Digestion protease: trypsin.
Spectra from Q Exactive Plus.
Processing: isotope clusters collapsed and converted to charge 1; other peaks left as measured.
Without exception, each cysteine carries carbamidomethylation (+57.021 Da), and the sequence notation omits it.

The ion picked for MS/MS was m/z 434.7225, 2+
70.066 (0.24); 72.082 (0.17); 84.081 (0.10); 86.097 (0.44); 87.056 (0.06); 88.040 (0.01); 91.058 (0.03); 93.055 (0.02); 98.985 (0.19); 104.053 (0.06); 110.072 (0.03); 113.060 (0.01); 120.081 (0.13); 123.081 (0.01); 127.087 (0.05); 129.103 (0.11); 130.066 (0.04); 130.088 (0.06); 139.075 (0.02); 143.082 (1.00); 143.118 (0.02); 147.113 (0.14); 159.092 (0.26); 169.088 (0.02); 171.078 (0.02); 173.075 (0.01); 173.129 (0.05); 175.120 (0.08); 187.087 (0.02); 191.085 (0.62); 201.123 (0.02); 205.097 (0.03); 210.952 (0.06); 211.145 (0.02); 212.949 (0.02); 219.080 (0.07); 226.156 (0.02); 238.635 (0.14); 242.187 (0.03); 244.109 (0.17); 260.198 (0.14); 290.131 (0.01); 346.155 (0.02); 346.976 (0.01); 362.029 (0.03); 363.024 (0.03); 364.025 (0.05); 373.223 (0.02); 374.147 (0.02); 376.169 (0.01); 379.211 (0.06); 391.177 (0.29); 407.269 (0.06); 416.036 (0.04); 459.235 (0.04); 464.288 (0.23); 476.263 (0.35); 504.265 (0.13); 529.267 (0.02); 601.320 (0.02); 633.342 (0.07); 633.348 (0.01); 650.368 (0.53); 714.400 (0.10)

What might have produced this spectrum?
SMWGFLK [0.99]

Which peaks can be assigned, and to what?
| m/z | ion |
|---|---|
| 84.081 | imm K-17 |
| 86.097 | imm L/I |
| 104.053 | imm M |
| 120.081 | imm F |
| 129.103 | y1-18 |
| 130.088 | y1-17 |
| 147.113 | y1 |
| 159.092 | imm W |
| 191.085 | a2 |
| 205.097 | int. GF |
| 219.080 | b2 |
| 242.187 | y2-18 |
| 244.109 | int. WG |
| 260.198 | y2 |
| 391.177 | int. WGF |
| 407.269 | y3 |
| 464.288 | y4 |
| 504.265 | int. WGFL |
| 633.342 | y5-17 |
| 650.368 | y5 |

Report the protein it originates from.
Multidrug ABC transporter ATP-binding protein (TUM16652_20950, A0ABD0BVW6), residues 174 to 180; number of other genes with the same peptide: 7.